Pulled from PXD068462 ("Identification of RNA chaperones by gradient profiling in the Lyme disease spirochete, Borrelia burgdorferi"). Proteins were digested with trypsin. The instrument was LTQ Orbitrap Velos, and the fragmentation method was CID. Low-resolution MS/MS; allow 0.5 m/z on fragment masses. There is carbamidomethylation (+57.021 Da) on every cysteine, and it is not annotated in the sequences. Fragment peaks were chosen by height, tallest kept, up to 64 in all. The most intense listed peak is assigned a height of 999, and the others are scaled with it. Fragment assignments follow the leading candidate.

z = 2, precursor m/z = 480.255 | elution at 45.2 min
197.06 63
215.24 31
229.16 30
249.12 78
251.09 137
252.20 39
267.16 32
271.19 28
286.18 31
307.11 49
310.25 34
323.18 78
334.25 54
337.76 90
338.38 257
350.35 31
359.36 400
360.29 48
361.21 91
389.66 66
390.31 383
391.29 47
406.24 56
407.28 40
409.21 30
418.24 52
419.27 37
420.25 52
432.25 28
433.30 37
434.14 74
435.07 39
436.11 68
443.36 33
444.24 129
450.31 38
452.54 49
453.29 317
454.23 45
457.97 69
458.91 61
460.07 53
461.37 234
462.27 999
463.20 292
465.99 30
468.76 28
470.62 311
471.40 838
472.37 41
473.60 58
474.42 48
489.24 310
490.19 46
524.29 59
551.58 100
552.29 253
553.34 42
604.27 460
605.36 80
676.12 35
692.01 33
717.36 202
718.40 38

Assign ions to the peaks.
y3 +NEK 390.31; y4 +V 489.24; y5 +D 604.27; y6 +L 717.36; y6++ 359.36; b4-H2O 453.29; b5-H2O 552.29; precursor-H2O++ 471.40; y3 isotope 391.29; b4-H2O isotope 454.23; y4 isotope 490.19; b5-H2O isotope 553.34; y5 isotope 605.36; y6 isotope 718.40

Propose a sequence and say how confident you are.
EILDVNEK
Certainty: secure

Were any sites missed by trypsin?
Zero.

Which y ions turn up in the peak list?
y3, y4, y5 and y6.

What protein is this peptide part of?
C4-type zinc ribbon domain-containing protein (BB_0713, O51655), residues 124 to 131.

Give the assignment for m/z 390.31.
The peak at m/z 390.31 belongs to y3, i.e. the last 3 residues (NEK), charge 1+.